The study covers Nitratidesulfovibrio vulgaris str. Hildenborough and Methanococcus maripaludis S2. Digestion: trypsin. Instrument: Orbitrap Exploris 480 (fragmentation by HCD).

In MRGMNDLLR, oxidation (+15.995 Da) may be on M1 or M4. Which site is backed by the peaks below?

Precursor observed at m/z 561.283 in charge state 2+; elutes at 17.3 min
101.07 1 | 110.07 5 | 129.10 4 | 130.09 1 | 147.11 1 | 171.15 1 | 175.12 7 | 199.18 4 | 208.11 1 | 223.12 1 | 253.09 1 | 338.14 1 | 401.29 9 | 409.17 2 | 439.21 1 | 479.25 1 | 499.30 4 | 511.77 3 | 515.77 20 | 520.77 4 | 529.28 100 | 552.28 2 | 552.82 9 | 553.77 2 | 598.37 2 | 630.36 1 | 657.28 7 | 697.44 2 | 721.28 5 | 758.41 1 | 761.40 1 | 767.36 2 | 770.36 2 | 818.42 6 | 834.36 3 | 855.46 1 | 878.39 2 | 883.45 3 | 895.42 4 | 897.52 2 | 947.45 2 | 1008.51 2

Checked against y6 at 761.40 and y7 at 818.42: M1 fits, no fit for M4. It is on M1, making the peptide M[Oxidation]RGMNDLLR.

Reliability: almost certain, 99%
Peak labels: 175.12 y1 +R, 401.29 y3 +LL, 630.36 y5 +ND, 761.40 y6 +M, 818.42 y7 +G, 721.28 b6, 834.36 b7 +L, 947.45 b8 +L, 479.25 y8-NH3++, 657.28 b6-CH4SO, 770.36 b7-CH4SO, 409.17 b7-NH3++, 883.45 b8-CH4SO, 529.28 parent-CH4SO++, 552.28 parent-H2O++